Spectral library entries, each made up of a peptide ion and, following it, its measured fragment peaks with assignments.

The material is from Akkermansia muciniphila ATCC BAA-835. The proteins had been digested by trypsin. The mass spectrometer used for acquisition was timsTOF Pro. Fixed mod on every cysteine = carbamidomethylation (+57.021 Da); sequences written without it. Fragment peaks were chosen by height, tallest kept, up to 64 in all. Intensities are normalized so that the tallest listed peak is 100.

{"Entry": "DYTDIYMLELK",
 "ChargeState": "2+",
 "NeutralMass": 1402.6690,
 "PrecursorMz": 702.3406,
 "mz_values": [233.095,237.119,247.108,251.102,253.109,277.155,279.095,298.158,302.170,330.162,362.135,380.145,389.242,391.133,424.212,436.254,455.714,464.247,475.213,477.157,484.315,493.233,495.171,502.318,503.207,503.250,508.270,521.214,537.231,554.789,575.787,578.828,580.257,581.259,588.298,590.240,602.853,608.251,608.306,613.220,621.318,633.359,635.361,636.325,640.298,651.321,659.231,673.861,690.284,692.859,693.331,694.376,695.364,737.359,765.343,796.425,798.408,898.429,902.365,908.431,909.508,1024.532,1027.702,1125.583],
 "intensity_values": [4,3,4,52,7,4,30,5,5,5,9,24,12,4,3,3,4,3,5,9,3,3,45,35,5,7,5,5,4,4,4,4,6,7,4,16,4,26,5,4,4,36,10,4,3,4,4,3,4,4,49,4,3,4,4,100,4,3,3,5,44,37,4,42],
 "annotation": ["","","","a2","","internal IY","b2","","","internal TDI","b3-18","b3","y3","","","","","","","b4-18","y4-18","","b4","y4","","","","","","y9-17^2","","","a5","","","b5-18","","b5","","","","y5","","y10-17^2","","","","","","","prec-18^2","","","","","y6","","","b7","","y7","y8","","y9"]}
Confidence in the match: 99%

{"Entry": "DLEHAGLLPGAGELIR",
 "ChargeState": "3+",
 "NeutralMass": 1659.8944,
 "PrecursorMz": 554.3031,
 "mz_values": [277.152,288.203,299.169,315.122,317.141,343.135,351.214,379.206,385.260,393.716,394.177,395.167,396.217,401.287,404.754,408.184,412.183,443.198,447.737,452.259,467.227,492.295,495.218,502.267,518.209,525.261,530.323,536.827,538.264,541.294,546.276,548.241,563.779,566.254,587.349,606.262,610.343,612.383,621.335,623.276,638.349,649.336,658.388,663.346,690.666,708.364,715.406,717.396,718.346,736.360,738.343,776.428,778.409,795.425,796.436,803.429,808.503,812.460,821.447,849.441,872.478,893.463,959.503,1088.654],
 "intensity_values": [1,2,4,2,2,1,1,3,1,1,1,2,2,6,3,1,2,2,2,1,2,2,12,1,1,3,4,1,3,1,2,1,1,8,24,3,1,25,1,30,3,1,17,2,1,21,45,3,3,55,2,2,2,1,1,2,15,100,4,28,2,1,4,6],
 "annotation": ["","y2","","","","","","internal HAGL","","","","internal EHAG","","y3","","","internal PGAGE","","","","a4","","b4","b10^2","","internal PGAGEL","y4","","a5","","","b5-18","","b5","y5","","","","","b6","","","y6","","","a7","y7","","b7-18","b7","","","","y8-17","","","","y8","a8","b8","","","",""]}
Confidence in the match: 99%

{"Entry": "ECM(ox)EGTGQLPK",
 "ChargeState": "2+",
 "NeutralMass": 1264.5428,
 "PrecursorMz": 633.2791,
 "mz_values": [226.153,231.104,244.166,262.085,264.092,270.113,272.064,283.150,290.079,300.169,301.110,301.118,311.138,328.097,329.193,334.120,357.248,413.182,419.103,437.110,474.181,483.243,519.244,542.332,548.144,559.741,566.150,592.274,615.212,615.261,615.291,618.455,635.288,643.350,643.374,645.304,659.341,670.336,680.827,688.200,700.395,701.330,705.324,706.212,717.251,733.311,745.232,769.337,781.262,787.377,811.435,813.892,829.440,830.422,873.284,891.288,894.470,976.472,1004.381,1092.528,1135.502,1164.544,1246.557,1265.552],
 "intensity_values": [4,4,32,4,6,5,4,5,14,4,7,4,6,7,4,6,15,4,23,7,4,4,4,16,17,4,8,21,5,9,4,4,5,5,16,4,4,4,6,5,40,9,4,7,4,5,8,4,4,12,5,4,46,4,4,13,4,45,6,11,33,15,23,100],
 "annotation": ["y2-18","","y2","a2","","","","","b2","","","","","","","","y3","","b3-18","b3","","","","y5","b4-18","","b4","","","","","","","","y6","","","","","","y7","","","b6-18","b7-64","","","","","","y8-18","","y8","","","b8-18","","y9","b9-18","","","","","prec"]}
Confidence in the match: 99%